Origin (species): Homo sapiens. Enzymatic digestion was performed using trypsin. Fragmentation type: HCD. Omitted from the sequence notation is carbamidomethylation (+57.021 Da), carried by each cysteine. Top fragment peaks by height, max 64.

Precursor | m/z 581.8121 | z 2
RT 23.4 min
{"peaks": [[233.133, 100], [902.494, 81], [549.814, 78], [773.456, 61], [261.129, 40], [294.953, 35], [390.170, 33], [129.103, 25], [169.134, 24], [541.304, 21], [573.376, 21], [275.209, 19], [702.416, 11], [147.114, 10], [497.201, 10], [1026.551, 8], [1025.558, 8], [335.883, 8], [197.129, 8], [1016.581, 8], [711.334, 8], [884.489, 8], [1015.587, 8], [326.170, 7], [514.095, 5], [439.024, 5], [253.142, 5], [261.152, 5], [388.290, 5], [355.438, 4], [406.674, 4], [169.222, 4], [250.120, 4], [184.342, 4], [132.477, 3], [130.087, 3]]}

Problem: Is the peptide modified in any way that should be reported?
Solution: Yes (oxidation on M1).

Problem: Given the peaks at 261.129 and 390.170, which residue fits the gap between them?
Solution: That is a gap of 129.041, so it matches glutamate (E) (residue mass 129.043).

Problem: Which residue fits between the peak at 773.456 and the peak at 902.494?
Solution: The spacing comes out at 129.038. That corresponds to glutamate (E), residue mass 129.043.

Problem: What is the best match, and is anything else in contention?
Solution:
* M[Oxidation]LEAENALKK: 99%

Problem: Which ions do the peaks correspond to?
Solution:
* 129.103 = y1-H2O
* 130.087 = y1-NH3
* 147.114 = y1
* 197.129 = b2-CH4SO
* 233.133 = a2
* 261.129 = b2
* 275.209 = y2
* 326.170 = b3-CH4SO
* 388.290 = y3
* 390.170 = b3
* 549.814 = parent-CH4SO(2+)
* 573.376 = y5
* 702.416 = y6
* 711.334 = b7-CH4SO
* 773.456 = y7
* 884.489 = y8-H2O
* 902.494 = y8
* 1015.587 = y9